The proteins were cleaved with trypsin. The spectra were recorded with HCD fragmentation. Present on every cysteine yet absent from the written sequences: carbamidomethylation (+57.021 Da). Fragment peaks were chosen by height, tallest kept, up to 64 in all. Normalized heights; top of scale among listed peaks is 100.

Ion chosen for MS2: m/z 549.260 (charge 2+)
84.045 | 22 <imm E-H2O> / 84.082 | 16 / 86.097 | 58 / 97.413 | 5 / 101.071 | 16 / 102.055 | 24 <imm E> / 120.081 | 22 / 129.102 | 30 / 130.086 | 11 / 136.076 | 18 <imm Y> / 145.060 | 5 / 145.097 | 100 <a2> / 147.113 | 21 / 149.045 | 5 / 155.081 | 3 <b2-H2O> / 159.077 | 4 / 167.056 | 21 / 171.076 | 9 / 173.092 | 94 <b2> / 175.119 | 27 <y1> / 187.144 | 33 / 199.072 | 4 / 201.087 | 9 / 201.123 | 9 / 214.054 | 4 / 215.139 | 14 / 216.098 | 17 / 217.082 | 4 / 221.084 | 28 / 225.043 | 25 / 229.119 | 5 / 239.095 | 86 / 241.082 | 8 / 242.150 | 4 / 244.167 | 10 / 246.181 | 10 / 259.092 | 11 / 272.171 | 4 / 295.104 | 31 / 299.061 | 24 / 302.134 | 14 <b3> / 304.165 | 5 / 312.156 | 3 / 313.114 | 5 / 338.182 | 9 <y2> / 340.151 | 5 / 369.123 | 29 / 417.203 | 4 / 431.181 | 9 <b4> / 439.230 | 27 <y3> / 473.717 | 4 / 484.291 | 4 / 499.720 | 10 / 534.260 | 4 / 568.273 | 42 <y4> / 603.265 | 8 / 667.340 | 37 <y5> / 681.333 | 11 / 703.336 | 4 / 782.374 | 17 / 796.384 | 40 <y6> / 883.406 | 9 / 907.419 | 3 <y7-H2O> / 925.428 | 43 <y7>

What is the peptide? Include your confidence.
TAQ[+0.9840]EVETYR
Estimated probability: 99%

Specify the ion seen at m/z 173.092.
The signal at m/z 173.092 corresponds to b2, namely the first 2 residues (TA), charge 1+.